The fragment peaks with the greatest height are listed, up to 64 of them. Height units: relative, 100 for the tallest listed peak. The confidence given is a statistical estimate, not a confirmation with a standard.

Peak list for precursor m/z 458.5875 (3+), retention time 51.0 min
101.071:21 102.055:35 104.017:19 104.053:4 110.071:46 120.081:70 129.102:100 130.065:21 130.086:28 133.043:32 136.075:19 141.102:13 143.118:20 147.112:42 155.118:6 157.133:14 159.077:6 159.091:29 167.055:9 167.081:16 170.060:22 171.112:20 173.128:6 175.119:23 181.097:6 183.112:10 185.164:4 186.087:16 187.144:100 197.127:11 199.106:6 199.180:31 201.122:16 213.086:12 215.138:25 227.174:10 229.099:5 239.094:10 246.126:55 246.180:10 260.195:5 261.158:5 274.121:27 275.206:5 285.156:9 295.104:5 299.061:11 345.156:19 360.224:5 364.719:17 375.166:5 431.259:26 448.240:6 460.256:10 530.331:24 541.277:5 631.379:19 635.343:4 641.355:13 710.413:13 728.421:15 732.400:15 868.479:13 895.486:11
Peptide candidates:
1. TLC(cam)LASPTVANVK: very high
Chemical formula: C59H104N16O19S | Error: +1.6 ppm | Intensity explained: 42% | Backbone bonds with an ion: 9 of 12 | Precursor neutral mass: 1372.741 Da | Order not shown by the fragments: T1-L2, L4-S6
Peak assignments:
  147.11 y1 +K
  246.18 y2 +V
  360.22 y3 +N
  431.26 y4 +A
  530.33 y5 +V
  631.38 y6 +T
  728.42 y7 +P
  364.72 y7 2+
  215.14 b2 +TL
  375.17 b3 +C(cam)
  129.10 y1-H2O
  130.09 y1-NH3
  710.41 y7-H2O
  868.48 y9-H2O
  197.13 b2-H2O
  541.28 b5-H2O
  187.14 a2
  285.16 int(VAN)
  345.16 int(C(cam)LA)
  133.04 imm C(cam)

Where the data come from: The sample derives from Homo sapiens. Part of the Human Proteome Project chromosome-centric effort to find missing proteins in ejaculated human spermatozoa. Sperm proteins were fractionated and analysed by shotgun LC-MS/MS, with candidate missing proteins validated by targeted LC-SRM and antibody-based methods. Sample conditions: material: ejaculated spermatozoa. Digestion protease: trypsin. Fragmented by HCD.